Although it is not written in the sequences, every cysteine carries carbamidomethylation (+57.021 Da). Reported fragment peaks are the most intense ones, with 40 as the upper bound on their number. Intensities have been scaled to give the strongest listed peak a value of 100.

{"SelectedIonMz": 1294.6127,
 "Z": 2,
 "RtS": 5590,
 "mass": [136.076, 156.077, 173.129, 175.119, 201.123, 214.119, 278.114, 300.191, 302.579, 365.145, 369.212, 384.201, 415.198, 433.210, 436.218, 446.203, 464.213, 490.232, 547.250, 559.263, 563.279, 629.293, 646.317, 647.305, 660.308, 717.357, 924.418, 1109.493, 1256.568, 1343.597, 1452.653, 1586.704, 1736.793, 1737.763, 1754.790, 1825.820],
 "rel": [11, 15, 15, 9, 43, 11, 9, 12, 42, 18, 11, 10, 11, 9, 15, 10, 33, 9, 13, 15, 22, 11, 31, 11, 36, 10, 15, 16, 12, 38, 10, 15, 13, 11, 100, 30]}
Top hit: TVVSYNVAPAGWSFGQTYTGAQFH
Estimated confidence: 99%
Mods: none | Theoretical neutral mass: 2587.2132 Da | Precursor mass error: -0.9 ppm | Share of listed intensity explained: 74% | Cleavages seen: 12 of 23 | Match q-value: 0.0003 | Source protein: Expansin (KK1_033049, A0A151RS90) | Protein positions: 227-250 | Residues whose order the peaks leave open: T1-V2, S4-V7, P9-A10, G11-W12, G15-Q16, T17-Y18, G20-F23
Annotation:
136.076 → imm Y
156.077 → y1
173.129 → a2
201.123 → b2
214.119 → internal NV
278.114 → internal YN
300.191 → b3
365.145 → internal SYN
369.212 → b4-H2O
464.213 → internal VSYN
559.263 → y5
646.317 → b6-H2O
647.305 → b6-NH3
660.308 → y6
924.418 → y8
1109.493 → y10
1256.568 → y11
1343.597 → y12
1586.704 → y14
1736.793 → y16-H2O
1737.763 → y16-NH3
1754.790 → y16
1825.820 → y17

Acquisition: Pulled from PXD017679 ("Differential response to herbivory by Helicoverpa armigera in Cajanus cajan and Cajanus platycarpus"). Sample from Cajanus cajan. Conditions of this sample: material: leaf. Proteins were cut into peptides with trypsin. The instrument was Q Exactive HF.